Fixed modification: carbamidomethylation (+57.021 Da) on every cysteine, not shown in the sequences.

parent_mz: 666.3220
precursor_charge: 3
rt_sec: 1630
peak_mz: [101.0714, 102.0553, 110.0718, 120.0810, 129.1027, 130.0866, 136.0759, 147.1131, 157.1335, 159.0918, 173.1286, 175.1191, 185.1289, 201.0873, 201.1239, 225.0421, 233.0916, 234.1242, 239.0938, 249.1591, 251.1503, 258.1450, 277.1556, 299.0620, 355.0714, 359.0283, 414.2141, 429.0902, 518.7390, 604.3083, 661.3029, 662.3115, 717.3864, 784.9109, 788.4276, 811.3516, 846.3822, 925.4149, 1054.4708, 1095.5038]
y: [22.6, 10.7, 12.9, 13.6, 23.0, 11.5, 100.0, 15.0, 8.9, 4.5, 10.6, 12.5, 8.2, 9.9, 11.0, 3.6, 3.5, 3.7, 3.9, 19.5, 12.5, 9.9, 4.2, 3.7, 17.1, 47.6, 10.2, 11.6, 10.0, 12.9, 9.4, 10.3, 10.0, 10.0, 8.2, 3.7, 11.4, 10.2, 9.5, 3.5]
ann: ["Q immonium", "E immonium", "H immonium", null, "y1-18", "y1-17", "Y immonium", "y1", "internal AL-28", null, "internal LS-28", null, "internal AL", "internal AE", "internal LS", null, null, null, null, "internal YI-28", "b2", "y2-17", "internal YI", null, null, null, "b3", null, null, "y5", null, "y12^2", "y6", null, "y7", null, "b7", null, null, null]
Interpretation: LHYIM[+15.9949]GDYAEALSNQQK, secure
Mods: oxidation on M5
Formula: C87H133N23O29S
Monoisotopic mass: 1995.9360 Da
Precursor mass error: +4.1 ppm
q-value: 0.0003
Residues whose order the peaks leave open: L1-H2, I4-M5, G6-D7, Y8-E10, S13-Q16

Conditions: Species: Homo sapiens. The sample: strain: 5-8F nasopharyngeal carcinoma cell line; material: cell lysate; health: nasopharyngeal carcinoma; extract: anti-EphA2 co-immunoprecipitate, SDS-PAGE in-gel tryptic digest. The protease used was trypsin. Instrument = Q Exactive; fragmentation = HCD.